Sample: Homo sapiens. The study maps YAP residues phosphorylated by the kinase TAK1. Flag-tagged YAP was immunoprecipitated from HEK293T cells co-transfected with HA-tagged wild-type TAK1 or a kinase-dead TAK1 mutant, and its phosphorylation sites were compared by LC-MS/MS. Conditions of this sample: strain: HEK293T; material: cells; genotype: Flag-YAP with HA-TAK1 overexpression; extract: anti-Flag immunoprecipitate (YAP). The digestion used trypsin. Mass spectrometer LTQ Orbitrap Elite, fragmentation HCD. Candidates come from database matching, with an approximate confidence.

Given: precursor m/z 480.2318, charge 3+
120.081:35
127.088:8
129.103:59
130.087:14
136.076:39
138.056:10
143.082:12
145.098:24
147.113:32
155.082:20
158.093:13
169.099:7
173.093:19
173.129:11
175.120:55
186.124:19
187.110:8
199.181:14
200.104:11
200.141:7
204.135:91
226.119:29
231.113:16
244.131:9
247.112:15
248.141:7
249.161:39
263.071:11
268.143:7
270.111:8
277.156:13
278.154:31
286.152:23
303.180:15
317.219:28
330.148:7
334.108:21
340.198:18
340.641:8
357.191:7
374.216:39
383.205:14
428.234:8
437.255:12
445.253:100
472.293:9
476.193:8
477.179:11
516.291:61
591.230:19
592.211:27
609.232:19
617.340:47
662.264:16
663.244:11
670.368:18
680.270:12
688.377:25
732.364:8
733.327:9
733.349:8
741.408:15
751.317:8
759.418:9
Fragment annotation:
| m/z | ion |
|---|---|
| 175.120 | y1 +R |
| 303.180 | y2 +Q |
| 374.216 | y3 +A |
| 445.253 | y4 +A |
| 516.291 | y5 +A |
| 617.340 | y6 +T |
| 688.377 | y7 +A |
| 759.418 | y8 +A |
| 609.232 | b5 |
| 680.270 | b6 +A |
| 751.317 | b7 +A |
| 158.093 | y1-17 |
| 286.152 | y2-17 |
| 357.191 | y3-17 |
| 670.368 | y7-18 |
| 741.408 | y8-18 |
| 330.148 | b3-17 |
| 476.193 | b4-18 |
| 477.179 | b4-17 |
| 591.230 | b5-18 |
| 592.211 | b5-17 |
| 662.264 | b6-18 |
| 663.244 | b6-17 |
| 248.141 | a2 |
| 143.082 | int(AA) |
| 145.098 | int(AT-28) |
| 155.082 | int(AT-18) |
| 173.093 | int(AT) |
| 200.104 | int(AQ) |
| 226.119 | int(AAT-18) |
| 244.131 | int(AAT) |
| 263.071 | int(M(ox)D) |
| 334.108 | int(AM(ox)D) |
| 120.081 | Imm-F |
Peptide call: QFAM(ox)DAAATAAAQR
Match probability: 0.99
PTMs: oxidation on M4
Elemental formula: C59H95N19O21S
Calculated monoisotopic mass: 1437.6671 Da
Matched intensity: 57%
Cleavages seen: 9 of 13
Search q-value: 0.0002
Protein match: Angiomotin-like protein 2 (AMOTL2, Q9Y2J4)
Location: 581-594
Observed mass: 1437.674 Da